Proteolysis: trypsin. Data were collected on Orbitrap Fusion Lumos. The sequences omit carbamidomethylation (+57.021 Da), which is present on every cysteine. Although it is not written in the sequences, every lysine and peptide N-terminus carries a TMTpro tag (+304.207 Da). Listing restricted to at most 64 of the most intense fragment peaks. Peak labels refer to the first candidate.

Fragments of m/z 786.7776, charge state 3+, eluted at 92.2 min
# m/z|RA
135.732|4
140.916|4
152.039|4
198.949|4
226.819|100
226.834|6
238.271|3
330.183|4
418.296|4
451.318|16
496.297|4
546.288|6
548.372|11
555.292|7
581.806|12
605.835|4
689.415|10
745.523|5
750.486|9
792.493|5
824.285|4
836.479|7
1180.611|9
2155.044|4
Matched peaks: 451.318: y1 | 750.486: y3 | 418.296: b1 | 689.415: b4 | 836.479: b5 | 1180.611: b9
Best hit: IDGVFGDTAVVTEWLK [0.90]
Error: -0.8 ppm
Explained intensity: 22%
Bonds covered: 6 of 15
Precursor neutral mass: 2357.311 Da
Residues whose order the peaks leave open: D2-V4, G6-A9, V10-E13, W14-L15